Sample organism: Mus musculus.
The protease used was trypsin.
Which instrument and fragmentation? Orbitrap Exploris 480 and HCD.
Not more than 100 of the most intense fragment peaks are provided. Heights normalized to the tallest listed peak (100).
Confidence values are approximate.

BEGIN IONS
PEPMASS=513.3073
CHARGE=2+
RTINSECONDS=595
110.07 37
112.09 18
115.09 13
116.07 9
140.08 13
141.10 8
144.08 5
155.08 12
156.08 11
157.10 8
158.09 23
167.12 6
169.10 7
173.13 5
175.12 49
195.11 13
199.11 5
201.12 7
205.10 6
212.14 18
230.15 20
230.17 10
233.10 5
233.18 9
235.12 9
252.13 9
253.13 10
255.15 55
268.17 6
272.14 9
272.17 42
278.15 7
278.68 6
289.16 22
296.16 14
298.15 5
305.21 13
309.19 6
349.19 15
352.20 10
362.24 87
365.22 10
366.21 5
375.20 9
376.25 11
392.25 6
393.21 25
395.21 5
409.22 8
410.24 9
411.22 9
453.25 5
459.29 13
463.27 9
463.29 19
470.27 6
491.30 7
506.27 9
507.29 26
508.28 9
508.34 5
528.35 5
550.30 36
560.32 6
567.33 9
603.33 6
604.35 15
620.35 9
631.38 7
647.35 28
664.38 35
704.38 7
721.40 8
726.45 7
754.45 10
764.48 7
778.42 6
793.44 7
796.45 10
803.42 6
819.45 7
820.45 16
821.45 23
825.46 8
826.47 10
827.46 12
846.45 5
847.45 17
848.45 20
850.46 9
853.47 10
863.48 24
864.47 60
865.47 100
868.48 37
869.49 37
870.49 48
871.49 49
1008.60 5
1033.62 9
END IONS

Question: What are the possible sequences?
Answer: [TMTpro]-GPPPTPR (high, 98%)

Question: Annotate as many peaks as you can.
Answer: 175.12 y1 | 272.17 y2 | 470.27 y4 | 567.33 y5 | 664.38 y6 | 362.24 b1 | 459.29 b2 | 754.45 b5 | 158.09 y1-NH3 | 255.15 y2-NH3 | 453.25 y4-NH3 | 550.30 y5-NH3 | 647.35 y6-NH3 | 528.35 a3 | 726.45 a5 | 278.15 int PPT-H2O | 296.16 int PPT | 393.21 int PPPT | 112.09 R-NH3 immonium | 305.21 intact tag

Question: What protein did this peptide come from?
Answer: Histone-lysine N-methyltransferase 2B (Kmt2b, O08550), residues 1848 to 1854; the same sequence is also encoded elsewhere (other genes: 2).

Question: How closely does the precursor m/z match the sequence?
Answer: Taking 513.3068 as the calculated m/z, the error equals +1.0 ppm.